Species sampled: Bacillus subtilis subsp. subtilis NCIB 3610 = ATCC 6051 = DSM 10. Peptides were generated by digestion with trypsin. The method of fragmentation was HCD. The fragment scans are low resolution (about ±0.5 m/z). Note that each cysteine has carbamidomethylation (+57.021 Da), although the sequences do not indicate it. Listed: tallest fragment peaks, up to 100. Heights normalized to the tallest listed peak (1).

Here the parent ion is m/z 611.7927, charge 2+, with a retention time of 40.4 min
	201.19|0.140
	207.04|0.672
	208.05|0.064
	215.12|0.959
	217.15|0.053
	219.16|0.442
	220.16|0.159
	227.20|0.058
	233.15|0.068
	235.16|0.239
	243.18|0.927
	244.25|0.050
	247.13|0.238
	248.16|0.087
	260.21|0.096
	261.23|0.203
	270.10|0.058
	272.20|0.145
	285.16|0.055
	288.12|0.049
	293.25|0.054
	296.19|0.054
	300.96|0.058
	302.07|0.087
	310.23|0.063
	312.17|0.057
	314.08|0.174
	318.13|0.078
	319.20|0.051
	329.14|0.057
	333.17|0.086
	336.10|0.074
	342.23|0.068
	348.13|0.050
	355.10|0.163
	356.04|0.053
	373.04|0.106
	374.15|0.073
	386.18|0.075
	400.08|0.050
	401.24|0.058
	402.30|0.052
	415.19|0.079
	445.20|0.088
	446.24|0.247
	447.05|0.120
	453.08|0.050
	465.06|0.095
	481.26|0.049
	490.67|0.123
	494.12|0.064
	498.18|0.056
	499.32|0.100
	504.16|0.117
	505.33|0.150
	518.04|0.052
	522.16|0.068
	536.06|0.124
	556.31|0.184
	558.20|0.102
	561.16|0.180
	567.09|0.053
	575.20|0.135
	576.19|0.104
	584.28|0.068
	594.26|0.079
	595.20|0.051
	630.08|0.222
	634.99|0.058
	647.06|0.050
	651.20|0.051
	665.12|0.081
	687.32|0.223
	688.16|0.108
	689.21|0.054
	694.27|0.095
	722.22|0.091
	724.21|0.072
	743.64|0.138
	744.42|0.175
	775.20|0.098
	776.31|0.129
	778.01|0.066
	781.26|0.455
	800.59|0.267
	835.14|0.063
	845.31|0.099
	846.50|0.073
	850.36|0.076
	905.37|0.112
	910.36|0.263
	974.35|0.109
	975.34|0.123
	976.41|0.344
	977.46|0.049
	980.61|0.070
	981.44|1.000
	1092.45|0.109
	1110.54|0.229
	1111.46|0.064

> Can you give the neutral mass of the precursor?
Subtract 1.00728 from the m/z and multiply the result by 2: 1221.571 Da.

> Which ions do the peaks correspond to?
{"261.23": "y3 +GGK", "445.20": "y5 +AI", "558.20": "y6 +L", "687.32": "y7 +E", "850.36": "y8 +Y", "556.31": "y10²⁺ +TC", "373.04": "b3 +(-17.03)-QTC", "536.06": "b4 +Y", "665.12": "b5 +E", "243.18": "y3-H2O", "355.10": "b3-H2O", "518.04": "b4-H2O", "688.16": "y7 M+1"}

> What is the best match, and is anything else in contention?
  (-17.03)-QTCYELAIGGK	confident

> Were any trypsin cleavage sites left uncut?
No, none.

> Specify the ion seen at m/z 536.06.
The peak at m/z 536.06 belongs to b4, i.e. the first 4 residues (QTCY), charge 1+.

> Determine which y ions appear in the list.
y3, y5, y6, y7, y8 and y10.

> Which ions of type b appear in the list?
b3, b4 and b5.